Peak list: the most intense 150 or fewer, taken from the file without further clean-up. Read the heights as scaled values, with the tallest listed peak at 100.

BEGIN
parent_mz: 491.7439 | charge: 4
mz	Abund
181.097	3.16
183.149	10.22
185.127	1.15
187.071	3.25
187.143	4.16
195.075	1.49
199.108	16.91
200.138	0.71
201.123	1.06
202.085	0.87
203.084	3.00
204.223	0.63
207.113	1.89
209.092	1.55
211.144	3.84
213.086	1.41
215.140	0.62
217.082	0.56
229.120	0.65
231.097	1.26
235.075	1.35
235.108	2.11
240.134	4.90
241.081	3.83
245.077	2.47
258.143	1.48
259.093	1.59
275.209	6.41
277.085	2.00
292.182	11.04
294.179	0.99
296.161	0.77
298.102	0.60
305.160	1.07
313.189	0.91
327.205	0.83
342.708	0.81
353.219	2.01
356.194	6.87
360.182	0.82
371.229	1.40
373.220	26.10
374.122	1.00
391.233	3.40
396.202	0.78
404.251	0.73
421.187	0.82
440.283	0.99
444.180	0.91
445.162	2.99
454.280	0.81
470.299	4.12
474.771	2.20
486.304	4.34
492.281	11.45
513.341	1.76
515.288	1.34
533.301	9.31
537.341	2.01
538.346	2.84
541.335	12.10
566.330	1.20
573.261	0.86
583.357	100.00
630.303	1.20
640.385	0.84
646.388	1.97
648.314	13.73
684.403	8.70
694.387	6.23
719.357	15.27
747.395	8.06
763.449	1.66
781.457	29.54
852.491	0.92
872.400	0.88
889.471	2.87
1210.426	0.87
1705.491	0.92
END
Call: KLEVAM[Oxidation]EEEGLADEEKK, 99%
Modified residues: oxidation on M6; Chemical formula: C82H138N20O33S; Monoisotopic mass: 1962.9456 Da; Precursor error: +0.5 ppm; Matched intensity: 13%; Organism: Homo sapiens; Neutral mass: 1962.946 Da
Peak annotations:
- 275.209: y2
- 404.251: y3
- 719.357: y6
- 360.182: y6 2+
- 889.471: y8
- 371.229: b3
- 470.299: b4
- 541.335: b5
- 515.288: y4-H2O
- 258.143: y4-H2O 2+
- 353.219: b3-H2O
- 513.341: a5

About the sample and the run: Derived from Homo sapiens. The sample: strain: SupT1; material: Flag immunoprecipitate from cell lysate. Digestion protease: trypsin. The spectra were recorded on Q Exactive. Processing: isotope clusters collapsed and converted to charge 1; other peaks left as measured.